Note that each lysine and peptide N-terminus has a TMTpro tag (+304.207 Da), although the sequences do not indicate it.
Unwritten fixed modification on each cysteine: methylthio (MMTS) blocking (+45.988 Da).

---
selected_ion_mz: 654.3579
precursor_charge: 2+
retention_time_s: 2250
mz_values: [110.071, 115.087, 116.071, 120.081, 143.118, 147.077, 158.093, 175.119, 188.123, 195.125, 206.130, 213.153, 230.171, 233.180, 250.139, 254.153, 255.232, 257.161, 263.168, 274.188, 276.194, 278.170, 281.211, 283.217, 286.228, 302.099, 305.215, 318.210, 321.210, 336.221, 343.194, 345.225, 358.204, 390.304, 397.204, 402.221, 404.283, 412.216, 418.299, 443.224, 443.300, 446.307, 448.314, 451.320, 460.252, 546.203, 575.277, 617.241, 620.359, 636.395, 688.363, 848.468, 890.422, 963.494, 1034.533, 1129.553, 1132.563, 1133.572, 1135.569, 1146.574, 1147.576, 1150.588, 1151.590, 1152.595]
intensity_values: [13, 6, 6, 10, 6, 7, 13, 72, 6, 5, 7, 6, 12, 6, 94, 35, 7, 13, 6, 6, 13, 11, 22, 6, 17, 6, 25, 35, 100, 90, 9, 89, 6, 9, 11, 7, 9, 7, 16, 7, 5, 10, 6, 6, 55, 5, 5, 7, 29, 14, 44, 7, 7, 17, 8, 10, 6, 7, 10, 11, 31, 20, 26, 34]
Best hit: ISDIDDAVR
Reliability: 0.99
Modified residues: only the fixed ones | Monoisotopic mass: 1306.7053 Da | Matched intensity: 35% | Bond coverage: 7 of 8 | From protein: Activated RNA polymerase II transcriptional coactivator p15 (SUB1, P53999) | Residues: 117-125 | Protein's organism: Homo sapiens | Neutral mass: 1306.701 Da | Peptide ends: one end was not made by the enzyme | Stretches of unproven order: S2-D3
Explained peaks: 175.119 y1; 274.188 y2; 345.225 y3; 460.252 y4; 575.277 y5; 688.363 y6; 890.422 y8; 418.299 b1; 620.359 b3; 848.468 b5; 963.494 b6; 1034.533 b7; 158.093 y1-NH3; 257.161 y2-NH3; 443.224 y4-NH3; 390.304 a1; 302.099 int DDA; 305.215 whole tag

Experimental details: Taxonomy: Homo sapiens. Protease used: trypsin. These are HCD spectra acquired on Orbitrap Exploris 480.